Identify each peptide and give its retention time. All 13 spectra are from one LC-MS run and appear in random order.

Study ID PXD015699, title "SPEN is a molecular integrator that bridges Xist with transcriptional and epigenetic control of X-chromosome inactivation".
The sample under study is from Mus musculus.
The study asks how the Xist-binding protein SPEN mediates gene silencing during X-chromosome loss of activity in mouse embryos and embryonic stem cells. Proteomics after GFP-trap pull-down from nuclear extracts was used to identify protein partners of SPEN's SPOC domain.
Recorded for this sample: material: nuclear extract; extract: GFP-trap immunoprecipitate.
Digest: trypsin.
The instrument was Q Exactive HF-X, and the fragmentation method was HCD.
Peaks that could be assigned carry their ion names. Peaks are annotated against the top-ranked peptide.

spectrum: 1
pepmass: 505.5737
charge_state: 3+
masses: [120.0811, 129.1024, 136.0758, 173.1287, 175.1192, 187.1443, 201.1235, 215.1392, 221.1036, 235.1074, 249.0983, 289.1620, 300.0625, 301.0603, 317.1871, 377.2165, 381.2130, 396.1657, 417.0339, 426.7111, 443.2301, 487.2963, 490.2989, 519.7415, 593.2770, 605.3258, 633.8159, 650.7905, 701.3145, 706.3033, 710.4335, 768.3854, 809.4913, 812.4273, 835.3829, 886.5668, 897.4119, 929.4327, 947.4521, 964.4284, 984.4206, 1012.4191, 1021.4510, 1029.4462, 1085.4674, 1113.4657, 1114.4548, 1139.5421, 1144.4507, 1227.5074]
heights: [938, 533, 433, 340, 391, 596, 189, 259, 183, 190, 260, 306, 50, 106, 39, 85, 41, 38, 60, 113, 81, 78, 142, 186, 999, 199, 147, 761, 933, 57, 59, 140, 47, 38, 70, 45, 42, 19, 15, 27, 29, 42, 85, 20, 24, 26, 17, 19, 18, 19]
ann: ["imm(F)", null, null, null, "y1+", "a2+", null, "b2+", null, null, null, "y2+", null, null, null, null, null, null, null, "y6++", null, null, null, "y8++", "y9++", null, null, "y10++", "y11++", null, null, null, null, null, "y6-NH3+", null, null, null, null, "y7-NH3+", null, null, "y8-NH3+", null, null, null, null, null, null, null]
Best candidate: ITDFGEFMRENR
Match probability: 99%
Retention time: 55.2 min

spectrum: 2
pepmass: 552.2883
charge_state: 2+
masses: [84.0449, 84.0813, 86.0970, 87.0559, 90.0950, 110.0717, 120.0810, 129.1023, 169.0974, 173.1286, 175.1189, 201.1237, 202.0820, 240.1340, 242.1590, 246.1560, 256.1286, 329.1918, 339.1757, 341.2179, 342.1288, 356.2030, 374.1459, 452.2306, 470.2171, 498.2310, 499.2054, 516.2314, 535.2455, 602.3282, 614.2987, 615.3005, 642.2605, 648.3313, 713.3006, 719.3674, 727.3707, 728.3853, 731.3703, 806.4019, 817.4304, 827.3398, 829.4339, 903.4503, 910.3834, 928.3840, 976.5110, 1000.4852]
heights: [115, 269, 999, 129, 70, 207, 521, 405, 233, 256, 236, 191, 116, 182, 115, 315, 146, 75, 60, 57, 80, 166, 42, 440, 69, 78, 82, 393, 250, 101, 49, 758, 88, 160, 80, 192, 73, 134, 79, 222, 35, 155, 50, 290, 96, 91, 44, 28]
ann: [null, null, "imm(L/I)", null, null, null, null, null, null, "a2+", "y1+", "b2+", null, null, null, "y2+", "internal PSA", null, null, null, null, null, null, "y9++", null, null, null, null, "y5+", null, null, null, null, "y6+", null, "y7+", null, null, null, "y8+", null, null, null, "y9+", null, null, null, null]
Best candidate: VTPSALSSDAR
Match probability: 99%
Retention time: 31.8 min

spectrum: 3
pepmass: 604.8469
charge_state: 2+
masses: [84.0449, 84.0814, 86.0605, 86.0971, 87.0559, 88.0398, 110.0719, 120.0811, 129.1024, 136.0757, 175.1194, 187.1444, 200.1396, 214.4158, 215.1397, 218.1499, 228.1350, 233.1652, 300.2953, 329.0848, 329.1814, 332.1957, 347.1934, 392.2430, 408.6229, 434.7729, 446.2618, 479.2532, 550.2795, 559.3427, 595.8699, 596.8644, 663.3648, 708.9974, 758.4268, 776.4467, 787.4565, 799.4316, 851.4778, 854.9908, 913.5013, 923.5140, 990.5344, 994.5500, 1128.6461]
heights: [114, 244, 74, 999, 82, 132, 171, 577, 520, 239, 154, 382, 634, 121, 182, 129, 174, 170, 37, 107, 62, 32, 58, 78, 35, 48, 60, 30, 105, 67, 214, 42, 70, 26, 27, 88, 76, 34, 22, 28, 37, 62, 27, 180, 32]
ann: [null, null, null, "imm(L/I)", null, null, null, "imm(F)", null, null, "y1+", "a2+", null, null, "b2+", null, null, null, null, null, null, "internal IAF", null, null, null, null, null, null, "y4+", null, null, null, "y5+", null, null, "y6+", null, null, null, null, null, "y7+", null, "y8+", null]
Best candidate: TIAFLLPMFR
Match probability: 99%
Retention time: 97.8 min

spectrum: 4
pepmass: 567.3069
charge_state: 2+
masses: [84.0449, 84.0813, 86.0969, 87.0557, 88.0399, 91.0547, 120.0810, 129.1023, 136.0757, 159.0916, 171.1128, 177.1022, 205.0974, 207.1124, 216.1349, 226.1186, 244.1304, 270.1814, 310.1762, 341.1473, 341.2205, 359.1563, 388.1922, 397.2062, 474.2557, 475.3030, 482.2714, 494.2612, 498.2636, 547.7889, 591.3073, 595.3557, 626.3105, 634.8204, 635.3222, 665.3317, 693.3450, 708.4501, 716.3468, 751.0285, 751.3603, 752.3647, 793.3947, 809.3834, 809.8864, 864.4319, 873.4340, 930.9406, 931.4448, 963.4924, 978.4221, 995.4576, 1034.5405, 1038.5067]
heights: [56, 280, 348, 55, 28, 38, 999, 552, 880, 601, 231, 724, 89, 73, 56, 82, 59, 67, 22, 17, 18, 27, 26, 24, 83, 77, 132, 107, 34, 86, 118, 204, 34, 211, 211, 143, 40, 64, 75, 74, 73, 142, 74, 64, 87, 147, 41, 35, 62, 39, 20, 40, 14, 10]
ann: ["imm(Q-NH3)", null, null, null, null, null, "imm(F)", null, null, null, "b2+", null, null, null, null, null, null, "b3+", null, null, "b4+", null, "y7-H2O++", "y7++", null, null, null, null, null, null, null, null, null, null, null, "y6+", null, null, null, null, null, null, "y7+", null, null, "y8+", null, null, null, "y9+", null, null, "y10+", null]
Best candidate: VAVAQFSQGAR
Match probability: 99%
Retention time: 38.6 min

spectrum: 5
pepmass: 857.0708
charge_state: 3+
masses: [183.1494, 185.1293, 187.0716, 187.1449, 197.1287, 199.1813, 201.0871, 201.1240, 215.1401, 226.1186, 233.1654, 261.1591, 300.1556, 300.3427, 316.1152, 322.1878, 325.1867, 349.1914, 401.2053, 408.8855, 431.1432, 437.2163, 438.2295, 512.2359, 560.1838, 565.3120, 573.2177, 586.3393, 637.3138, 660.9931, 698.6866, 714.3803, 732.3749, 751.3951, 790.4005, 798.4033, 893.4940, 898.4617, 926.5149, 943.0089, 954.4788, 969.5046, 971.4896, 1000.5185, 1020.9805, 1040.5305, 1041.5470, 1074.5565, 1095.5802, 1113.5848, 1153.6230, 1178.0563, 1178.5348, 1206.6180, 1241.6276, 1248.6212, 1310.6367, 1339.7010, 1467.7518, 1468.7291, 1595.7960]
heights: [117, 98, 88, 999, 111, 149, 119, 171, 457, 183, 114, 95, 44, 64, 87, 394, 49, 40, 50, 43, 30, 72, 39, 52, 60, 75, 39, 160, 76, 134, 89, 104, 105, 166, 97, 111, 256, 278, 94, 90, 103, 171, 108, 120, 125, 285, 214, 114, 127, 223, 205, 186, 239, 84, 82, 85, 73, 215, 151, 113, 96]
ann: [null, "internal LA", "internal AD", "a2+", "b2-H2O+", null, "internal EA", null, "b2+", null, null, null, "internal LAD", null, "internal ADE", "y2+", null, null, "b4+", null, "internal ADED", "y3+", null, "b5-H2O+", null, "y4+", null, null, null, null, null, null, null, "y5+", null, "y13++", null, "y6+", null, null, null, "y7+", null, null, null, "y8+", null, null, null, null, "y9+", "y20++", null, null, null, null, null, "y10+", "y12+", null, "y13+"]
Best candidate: TLADEDEAEQGAWLAAFWKDFR
Match probability: 99%
Retention time: 97.5 min

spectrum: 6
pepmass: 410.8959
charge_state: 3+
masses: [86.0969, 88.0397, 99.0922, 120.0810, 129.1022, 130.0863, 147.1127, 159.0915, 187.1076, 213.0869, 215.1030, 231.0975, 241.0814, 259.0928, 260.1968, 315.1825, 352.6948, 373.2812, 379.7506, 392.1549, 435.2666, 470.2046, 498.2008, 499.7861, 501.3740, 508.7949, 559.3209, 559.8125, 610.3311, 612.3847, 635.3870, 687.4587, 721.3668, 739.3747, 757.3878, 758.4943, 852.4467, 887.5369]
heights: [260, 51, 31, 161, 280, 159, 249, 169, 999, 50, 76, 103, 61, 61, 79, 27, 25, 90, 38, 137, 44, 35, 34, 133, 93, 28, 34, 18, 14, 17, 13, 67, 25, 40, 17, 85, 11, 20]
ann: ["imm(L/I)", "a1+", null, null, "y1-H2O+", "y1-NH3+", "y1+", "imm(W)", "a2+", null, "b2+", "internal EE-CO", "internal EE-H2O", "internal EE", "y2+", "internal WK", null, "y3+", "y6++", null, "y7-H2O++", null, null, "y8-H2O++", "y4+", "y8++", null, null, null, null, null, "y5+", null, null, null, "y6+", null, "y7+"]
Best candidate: DVEEAWKLLK
Match probability: 99%
Retention time: 63.3 min

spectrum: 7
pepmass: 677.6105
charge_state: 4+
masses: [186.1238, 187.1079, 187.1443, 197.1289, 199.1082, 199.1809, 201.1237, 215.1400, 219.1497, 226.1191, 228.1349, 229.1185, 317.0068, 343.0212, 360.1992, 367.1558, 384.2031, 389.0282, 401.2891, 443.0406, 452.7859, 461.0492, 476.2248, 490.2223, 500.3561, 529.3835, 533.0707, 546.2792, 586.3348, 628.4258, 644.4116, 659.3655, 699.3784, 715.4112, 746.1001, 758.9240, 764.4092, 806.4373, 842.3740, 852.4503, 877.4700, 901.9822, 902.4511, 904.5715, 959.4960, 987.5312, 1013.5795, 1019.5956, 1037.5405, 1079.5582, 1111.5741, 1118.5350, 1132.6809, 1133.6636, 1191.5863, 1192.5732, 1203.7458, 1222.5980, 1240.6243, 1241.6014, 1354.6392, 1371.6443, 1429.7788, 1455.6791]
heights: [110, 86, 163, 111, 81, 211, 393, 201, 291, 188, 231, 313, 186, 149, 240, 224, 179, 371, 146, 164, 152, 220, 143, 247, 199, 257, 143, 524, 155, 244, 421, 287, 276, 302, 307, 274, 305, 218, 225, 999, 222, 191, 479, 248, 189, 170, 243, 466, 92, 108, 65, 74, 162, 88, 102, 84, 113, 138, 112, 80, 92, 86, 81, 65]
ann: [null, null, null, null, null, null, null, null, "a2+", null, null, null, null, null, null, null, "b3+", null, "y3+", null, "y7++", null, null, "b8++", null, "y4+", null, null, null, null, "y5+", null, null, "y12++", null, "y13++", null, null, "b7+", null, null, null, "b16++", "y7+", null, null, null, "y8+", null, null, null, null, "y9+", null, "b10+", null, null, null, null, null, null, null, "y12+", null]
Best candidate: FVHSENQHLVSPEALDFLDKLLR
Match probability: 99%
Retention time: 80.8 min

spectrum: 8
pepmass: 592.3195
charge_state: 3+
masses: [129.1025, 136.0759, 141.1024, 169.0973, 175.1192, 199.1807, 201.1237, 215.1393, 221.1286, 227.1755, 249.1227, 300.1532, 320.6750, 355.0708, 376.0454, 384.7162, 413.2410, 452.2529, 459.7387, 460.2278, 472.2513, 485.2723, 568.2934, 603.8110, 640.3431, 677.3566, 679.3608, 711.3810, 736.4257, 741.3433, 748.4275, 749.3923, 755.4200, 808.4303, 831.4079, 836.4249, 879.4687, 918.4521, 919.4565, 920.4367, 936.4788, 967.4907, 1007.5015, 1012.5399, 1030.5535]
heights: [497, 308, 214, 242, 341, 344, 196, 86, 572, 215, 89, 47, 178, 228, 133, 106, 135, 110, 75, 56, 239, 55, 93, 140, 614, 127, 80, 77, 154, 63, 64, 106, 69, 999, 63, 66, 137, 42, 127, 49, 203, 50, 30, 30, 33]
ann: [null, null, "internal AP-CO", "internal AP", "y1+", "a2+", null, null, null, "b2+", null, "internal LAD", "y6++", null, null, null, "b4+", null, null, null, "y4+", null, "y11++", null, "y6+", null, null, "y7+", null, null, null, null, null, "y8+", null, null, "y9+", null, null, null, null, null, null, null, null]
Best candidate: ILADLNQQAPAPAPAER
Match probability: 99%
Retention time: 52.9 min

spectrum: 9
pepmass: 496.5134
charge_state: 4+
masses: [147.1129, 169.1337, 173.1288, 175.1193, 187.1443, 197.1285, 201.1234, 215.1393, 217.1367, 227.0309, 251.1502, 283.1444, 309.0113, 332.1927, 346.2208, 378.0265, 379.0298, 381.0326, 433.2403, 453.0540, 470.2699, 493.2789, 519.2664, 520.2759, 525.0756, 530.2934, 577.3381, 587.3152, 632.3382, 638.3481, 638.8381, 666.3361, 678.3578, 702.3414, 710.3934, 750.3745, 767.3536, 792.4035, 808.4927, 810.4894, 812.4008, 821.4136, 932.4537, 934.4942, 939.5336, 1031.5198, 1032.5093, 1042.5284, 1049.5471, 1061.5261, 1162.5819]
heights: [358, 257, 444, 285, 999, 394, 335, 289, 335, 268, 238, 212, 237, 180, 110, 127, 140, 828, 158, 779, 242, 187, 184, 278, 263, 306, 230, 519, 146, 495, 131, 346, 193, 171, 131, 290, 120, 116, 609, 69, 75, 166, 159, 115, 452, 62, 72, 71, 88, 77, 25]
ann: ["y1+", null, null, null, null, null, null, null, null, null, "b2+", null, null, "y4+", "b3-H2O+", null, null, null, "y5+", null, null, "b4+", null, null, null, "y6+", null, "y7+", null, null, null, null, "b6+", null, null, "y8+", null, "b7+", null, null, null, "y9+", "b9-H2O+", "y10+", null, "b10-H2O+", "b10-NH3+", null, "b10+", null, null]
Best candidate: HLLEGQNASVLAYGPTGAGK
Match probability: 99%
Likely also present: SRGFAFVYFENVDDAKEAKER [z=5] - y1+ 175.1193, b5+ 519.2664, y5+ 632.3382, b6+ 666.3361, y9+ 1061.5261
Retention time: 53.2 min

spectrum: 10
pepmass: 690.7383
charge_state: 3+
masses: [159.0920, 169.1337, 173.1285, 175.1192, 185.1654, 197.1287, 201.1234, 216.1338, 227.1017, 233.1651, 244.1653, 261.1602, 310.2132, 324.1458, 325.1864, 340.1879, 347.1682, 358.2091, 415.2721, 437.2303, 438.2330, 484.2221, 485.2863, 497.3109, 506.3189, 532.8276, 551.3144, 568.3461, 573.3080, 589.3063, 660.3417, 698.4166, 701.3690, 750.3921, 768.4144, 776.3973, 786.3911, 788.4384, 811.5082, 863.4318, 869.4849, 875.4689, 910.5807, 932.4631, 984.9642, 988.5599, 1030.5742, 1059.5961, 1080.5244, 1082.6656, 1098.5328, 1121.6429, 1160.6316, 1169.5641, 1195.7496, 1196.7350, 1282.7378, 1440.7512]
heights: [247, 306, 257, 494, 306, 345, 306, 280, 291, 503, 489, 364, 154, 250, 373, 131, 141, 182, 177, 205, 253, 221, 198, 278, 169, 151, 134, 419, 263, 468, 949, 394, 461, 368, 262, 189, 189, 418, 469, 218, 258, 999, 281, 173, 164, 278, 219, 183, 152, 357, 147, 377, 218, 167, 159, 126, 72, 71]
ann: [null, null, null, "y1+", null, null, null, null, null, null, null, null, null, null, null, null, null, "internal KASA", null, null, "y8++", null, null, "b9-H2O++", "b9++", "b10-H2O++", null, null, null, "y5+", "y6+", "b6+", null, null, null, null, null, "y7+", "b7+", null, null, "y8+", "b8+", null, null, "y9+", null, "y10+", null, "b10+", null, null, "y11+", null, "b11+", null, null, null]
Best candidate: IRVESLLVTAISKASAQQR
Match probability: 99%
Retention time: 67.0 min

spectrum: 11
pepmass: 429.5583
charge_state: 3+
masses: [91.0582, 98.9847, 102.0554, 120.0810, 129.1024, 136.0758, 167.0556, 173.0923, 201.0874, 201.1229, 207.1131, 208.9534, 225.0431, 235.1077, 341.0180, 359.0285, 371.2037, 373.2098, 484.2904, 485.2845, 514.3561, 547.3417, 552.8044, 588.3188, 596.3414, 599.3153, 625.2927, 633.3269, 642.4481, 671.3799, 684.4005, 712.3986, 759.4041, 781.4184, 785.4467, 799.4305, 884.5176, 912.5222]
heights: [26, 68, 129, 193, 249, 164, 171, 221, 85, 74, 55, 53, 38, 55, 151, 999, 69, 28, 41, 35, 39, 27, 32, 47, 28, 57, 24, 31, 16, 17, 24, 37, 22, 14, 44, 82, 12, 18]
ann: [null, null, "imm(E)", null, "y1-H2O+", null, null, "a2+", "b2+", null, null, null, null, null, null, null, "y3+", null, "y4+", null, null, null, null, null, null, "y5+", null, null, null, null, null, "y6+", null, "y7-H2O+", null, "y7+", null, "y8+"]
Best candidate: AESSLSLDIHSK
Match probability: 99%
Retention time: 39.1 min

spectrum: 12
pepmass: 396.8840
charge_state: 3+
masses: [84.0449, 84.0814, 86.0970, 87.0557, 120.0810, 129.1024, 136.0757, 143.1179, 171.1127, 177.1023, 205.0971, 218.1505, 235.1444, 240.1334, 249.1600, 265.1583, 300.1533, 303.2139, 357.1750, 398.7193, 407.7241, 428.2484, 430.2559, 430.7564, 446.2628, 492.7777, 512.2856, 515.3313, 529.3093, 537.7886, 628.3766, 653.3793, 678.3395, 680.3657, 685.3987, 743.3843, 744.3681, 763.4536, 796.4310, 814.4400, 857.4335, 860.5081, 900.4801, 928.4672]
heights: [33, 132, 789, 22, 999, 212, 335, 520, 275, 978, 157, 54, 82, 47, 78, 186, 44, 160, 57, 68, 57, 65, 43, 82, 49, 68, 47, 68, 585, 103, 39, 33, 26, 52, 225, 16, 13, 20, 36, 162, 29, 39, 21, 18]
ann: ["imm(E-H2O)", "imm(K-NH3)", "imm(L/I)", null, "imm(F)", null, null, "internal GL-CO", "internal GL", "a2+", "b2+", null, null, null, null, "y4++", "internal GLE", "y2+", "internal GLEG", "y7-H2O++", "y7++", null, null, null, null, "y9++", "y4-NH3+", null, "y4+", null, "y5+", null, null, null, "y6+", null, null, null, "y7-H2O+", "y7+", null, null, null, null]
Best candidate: GFGLEGVPEKR
Match probability: 99%
Retention time: 41.8 min

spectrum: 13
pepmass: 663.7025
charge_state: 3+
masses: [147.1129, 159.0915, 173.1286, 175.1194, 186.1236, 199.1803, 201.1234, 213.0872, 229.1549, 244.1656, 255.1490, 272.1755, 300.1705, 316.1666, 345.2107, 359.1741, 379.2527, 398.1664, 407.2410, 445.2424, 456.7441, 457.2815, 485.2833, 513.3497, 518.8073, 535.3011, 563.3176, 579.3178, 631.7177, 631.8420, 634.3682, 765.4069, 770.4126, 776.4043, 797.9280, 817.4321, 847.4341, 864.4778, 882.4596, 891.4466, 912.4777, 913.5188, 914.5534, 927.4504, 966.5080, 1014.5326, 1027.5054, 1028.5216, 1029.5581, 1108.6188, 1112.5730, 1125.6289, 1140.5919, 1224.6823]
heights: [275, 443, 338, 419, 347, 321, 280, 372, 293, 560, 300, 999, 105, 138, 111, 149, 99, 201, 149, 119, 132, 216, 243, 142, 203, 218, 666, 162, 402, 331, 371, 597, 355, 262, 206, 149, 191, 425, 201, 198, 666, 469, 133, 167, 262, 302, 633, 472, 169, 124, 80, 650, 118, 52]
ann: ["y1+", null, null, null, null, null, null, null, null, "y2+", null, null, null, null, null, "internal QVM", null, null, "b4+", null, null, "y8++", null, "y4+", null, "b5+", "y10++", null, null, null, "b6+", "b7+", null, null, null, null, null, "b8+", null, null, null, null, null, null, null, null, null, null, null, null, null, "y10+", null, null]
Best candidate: GVLHQVMVPDSEALRIPK
Match probability: 99%
Retention time: 57.2 min